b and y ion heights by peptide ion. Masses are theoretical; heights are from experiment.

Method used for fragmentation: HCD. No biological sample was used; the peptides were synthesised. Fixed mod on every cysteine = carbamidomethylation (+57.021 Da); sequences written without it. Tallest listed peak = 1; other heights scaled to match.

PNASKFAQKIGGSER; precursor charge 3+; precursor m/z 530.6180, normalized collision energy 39
175.12|0.470 "y1"
212.10|0.410 "b2"
283.14|0.140 "b3"
304.16|0.040 "y2"
370.17|0.050 "b4"
373.71|0.030 "y7++"
391.19|0.030 "y3"
448.22|0.100 "y4"
473.26|0.020 "y9++"
486.77|0.010 "b9++"
498.27|0.030 "b5"
505.24|1.000 "y5"
546.79|0.050 "y10++"
610.84|0.040 "y11++"
618.32|0.620 "y6"
654.36|0.050 "y12++"
689.88|0.040 "y13++"
716.37|0.020 "b7"
746.42|0.230 "y7"
746.90|0.040 "y14++"
844.43|0.020 "b8"
874.47|0.130 "y8"
945.51|0.200 "y9"
1092.58|0.180 "y10"
1220.67|0.030 "y11"
1307.71|0.020 "y12"

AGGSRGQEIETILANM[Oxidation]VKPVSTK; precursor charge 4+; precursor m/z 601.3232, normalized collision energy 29
129.07|0.090 "b2"
147.11|0.080 "y1"
186.09|0.030 "b3"
248.16|0.060 "y2"
307.65|0.030 "b7++"
335.19|0.110 "y3"
372.18|0.290 "b8++"
428.72|0.120 "b9++"
429.22|0.080 "b5"
439.59|0.030 "y12+++"
453.26|0.030 "y8++"
486.24|0.030 "b6"
493.24|0.090 "b10++"
510.28|0.200 "y9++"
531.31|0.350 "y5"
543.76|0.100 "b11++"
545.80|0.450 "y10++"
602.34|1.000 "y11++"
614.30|0.150 "b7"
658.88|0.360 "y12++"
709.41|0.530 "y13++"
739.74|0.020 "y20+++"
743.34|0.910 "b8"
752.73|0.060 "b22+++"
758.74|0.060 "y21+++"
773.93|0.420 "y14++"
777.75|0.090 "y22+++"
830.47|0.040 "y15++"
856.43|0.280 "b9"
905.51|0.040 "y8"
985.47|0.140 "b10"
1019.56|0.100 "y9"
1086.52|0.070 "b11"
1090.59|0.110 "y10"
1199.60|0.010 "b12"
1203.68|0.050 "y11"
1316.76|0.010 "y12"

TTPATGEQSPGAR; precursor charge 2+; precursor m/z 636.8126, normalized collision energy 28
203.10|0.050 "b2"
400.23|0.020 "y4"
451.72|0.010 "y9++"
487.26|0.020 "y5"
535.76|1.000 "y11++"
586.29|0.020 "y12++"
615.32|0.020 "y6"
744.36|0.010 "y7"
801.38|0.050 "y8"
902.43|0.060 "y9"
973.47|0.020 "y10"
1070.52|0.080 "y11"

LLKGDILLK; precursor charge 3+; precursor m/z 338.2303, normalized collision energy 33
147.11|1.000 "y1"
227.18|0.150 "b2"
260.20|0.570 "y2"
264.16|0.020 "b5++"
355.27|0.030 "b3"
373.28|0.240 "y3"
393.76|0.110 "y7++"
412.29|0.050 "b4"
450.30|0.020 "y8++"
486.36|0.110 "y4"
527.32|0.400 "b5"
601.39|0.030 "y5"
640.40|0.190 "b6"
658.41|0.520 "y6"
786.51|0.190 "y7"

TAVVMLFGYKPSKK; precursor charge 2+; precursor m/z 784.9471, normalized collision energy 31
147.11|0.150 "y1"
173.09|0.510 "b2"
272.16|1.000 "b3"
275.21|0.060 "y2"
362.24|0.040 "y3"
371.23|0.420 "b4"
459.29|0.660 "y4"
477.77|0.050 "y8++"
502.27|0.220 "b5"
534.32|0.040 "y9++"
587.39|0.140 "y5"
599.84|0.140 "y10++"
604.33|0.010 "b11++"
615.35|0.150 "b6"
649.37|0.250 "y11++"
698.90|0.180 "y12++"
734.42|0.050 "y13++"
750.45|0.100 "y6"
762.42|0.030 "b7"
807.47|0.610 "y7"
819.44|0.040 "b8"
954.54|0.870 "y8"
982.51|0.030 "b9"
1067.62|0.510 "y9"
1198.67|0.700 "y10"
1294.69|0.010 "b12"
1297.73|0.330 "y11"
1396.80|0.060 "y12"
1422.78|0.040 "b13"

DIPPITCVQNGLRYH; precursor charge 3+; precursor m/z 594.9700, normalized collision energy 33
156.08|1.000 "y1"
229.12|0.162 "b2"
319.14|0.071 "y2"
323.18|0.030 "y5++"
326.17|0.030 "b3"
380.20|0.050 "y6++"
444.23|0.030 "y7++"
475.24|0.071 "y3"
573.78|0.030 "y9++"
588.33|0.050 "y4"
624.30|0.192 "y10++"
645.35|0.141 "y5"
680.84|0.061 "y11++"
729.37|0.394 "y12++"
759.39|0.212 "y6"
777.90|0.586 "y13++"
887.45|0.101 "y7"
986.52|0.030 "y8"
1146.55|0.030 "y9"
1247.59|0.040 "y10"

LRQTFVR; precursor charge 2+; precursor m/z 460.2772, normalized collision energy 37
175.12|1.000 "y1"
250.15|0.030 "b4++"
270.19|0.170 "b2"
274.19|0.090 "y2"
323.69|0.020 "b5++"
398.25|0.050 "b3"
403.74|0.120 "y6++"
421.26|0.140 "y3"
499.30|0.280 "b4"
522.30|0.300 "y4"
646.37|0.530 "b5"
650.36|0.700 "y5"
745.44|0.200 "b6"

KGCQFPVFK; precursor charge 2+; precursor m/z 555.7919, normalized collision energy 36
147.11|0.670 "y1"
186.12|0.050 "b2"
237.61|0.020 "b4++"
294.18|1.000 "y2"
311.14|0.090 "b5++"
346.15|0.050 "b3"
359.67|0.050 "b6++"
393.25|0.080 "y3"
474.21|0.210 "b4"
490.30|0.610 "y4"
621.28|0.960 "b5"
637.37|0.150 "y5"
718.33|0.070 "b6"
765.43|0.040 "y6"
817.40|0.510 "b7"
925.46|0.060 "y7"
964.47|0.080 "b8"
982.48|0.260 "y8"

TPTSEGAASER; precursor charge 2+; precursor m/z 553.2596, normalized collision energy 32
175.12|0.110 "y1"
199.11|0.480 "b2"
300.16|0.090 "b3"
304.16|0.020 "y2"
387.19|0.060 "b4"
391.19|0.100 "y3"
403.69|0.020 "y8++"
454.21|0.050 "y9++"
462.23|0.180 "y4"
502.74|1.000 "y10++"
516.23|0.050 "b5"
533.27|0.120 "y5"
573.25|0.020 "b6"
590.29|0.810 "y6"
644.29|0.010 "b7"
719.33|0.450 "y7"
806.36|0.900 "y8"
907.41|0.900 "y9"
1004.46|0.070 "y10"